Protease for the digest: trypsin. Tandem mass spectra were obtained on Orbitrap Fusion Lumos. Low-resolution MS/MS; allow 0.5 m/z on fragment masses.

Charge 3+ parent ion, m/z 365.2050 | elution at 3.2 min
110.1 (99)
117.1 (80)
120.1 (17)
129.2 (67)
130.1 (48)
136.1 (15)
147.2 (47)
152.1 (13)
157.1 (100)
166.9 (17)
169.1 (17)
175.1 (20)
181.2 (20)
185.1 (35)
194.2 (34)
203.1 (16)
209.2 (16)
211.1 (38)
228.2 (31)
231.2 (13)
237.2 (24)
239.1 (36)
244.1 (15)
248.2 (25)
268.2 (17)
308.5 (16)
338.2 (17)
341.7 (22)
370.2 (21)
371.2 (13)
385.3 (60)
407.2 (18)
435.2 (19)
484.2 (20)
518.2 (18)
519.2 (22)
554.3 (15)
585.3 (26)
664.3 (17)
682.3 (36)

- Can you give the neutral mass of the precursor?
  The value is 1092.593 Da, the product of (m/z − 1.00728) and 3.

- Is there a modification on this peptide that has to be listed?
  No, there is none to report.

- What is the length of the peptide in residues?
  Residues: 10.

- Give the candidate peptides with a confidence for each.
  VQPSPTVHTK
Estimated probability: 0.99

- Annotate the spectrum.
  147.2 [y1], 248.2 [y2], 385.3 [y3], 484.2 [y4], 585.3 [y5], 682.3 [y6], 341.7 [y6²⁺], 231.2 [y2-NH3], 211.1 [b2-NH3], 228.2 [b2 or y6³⁺], 110.1 [imm. H]

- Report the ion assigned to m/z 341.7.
  The signal at m/z 341.7 is annotated y6²⁺: the last 6 residues (PTVHTK), charge 2+.